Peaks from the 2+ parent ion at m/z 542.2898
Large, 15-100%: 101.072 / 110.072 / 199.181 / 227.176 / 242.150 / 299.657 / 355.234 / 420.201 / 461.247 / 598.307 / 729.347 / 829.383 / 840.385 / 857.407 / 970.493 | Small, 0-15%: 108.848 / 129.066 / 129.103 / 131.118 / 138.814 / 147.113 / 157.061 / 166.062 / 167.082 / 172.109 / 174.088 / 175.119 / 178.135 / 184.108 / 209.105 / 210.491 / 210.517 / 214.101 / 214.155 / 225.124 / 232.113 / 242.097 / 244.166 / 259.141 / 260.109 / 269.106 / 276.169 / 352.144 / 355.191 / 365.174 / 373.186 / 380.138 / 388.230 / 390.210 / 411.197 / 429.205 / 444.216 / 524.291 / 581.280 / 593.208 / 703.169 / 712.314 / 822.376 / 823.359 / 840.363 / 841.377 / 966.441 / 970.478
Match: ILQMHANSR(+14.02)
Certainty: 80%
Close rivals: anything else (prob. 20%)
Neutral mass: 1082.565 Da
Assignments:
immonium Q: 101.072
immonium H: 110.072
y1-17: 172.109
a2: 199.181
internal-HA: 209.105
internal-LQ-28: 214.155
b2: 227.176
internal-QM-28: 232.113
internal-LQ: 242.150
y2-17: 259.141
internal-QM: 260.109
internal-MH: 269.106
y2: 276.169
y5^2: 299.657
b3: 355.234
y6^2: 365.174
y3-17: 373.186
y3: 390.210
y7-18^2: 420.201
y7^2: 429.205
y4: 461.247
y5-17: 581.280
y5: 598.307
y6-17: 712.314
y6: 729.347
y7-17: 840.385
y7: 857.407
y8: 970.493

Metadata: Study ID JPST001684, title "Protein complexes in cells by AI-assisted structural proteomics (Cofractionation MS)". The biological source of the sample is Bacillus subtilis subsp. subtilis str. 168. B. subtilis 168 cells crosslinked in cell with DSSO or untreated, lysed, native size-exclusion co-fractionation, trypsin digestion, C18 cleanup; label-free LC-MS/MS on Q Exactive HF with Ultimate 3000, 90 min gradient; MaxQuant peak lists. Experimental condition: strain: 168. Proteins were subjected to digestion with trypsin.